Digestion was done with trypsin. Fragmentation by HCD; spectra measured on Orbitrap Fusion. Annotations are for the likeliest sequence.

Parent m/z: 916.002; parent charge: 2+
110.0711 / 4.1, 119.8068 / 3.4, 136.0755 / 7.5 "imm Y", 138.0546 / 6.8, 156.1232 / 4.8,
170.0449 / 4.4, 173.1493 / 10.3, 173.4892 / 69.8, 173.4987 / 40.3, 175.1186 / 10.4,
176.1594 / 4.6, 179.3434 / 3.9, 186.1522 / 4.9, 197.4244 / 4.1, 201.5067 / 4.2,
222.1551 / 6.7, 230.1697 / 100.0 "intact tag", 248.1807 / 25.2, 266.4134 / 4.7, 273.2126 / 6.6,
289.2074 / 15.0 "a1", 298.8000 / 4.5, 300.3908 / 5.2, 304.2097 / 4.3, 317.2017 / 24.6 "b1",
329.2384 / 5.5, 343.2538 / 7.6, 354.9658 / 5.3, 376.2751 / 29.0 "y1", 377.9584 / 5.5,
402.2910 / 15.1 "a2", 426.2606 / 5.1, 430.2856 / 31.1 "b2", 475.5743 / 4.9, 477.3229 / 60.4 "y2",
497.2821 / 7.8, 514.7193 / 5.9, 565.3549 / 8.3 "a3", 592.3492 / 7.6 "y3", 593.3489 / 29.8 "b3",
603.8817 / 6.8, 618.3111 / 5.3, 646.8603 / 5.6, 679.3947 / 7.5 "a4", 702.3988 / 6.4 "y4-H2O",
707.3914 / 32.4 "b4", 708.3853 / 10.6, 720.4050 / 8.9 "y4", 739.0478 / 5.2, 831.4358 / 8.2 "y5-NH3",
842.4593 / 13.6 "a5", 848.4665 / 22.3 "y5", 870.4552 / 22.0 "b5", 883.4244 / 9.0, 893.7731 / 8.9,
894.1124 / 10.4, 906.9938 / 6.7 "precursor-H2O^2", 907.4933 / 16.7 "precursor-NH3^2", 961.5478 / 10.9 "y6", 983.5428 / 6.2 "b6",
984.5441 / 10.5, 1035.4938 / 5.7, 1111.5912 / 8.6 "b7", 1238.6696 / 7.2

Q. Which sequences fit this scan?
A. [TMT6plex]-SLYNYIQQDTK[TMT6plex] (high, 99%)

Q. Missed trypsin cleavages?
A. Count: 0.

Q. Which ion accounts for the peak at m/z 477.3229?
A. The ion at m/z 477.3229 is y2, corresponding to the last 2 residues (TK), charge 1+.

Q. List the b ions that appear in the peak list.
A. b1, b2, b3, b4, b5, b6 and b7.

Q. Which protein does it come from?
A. Annexin A2 (ANXA2, P19620), residues 314 to 324.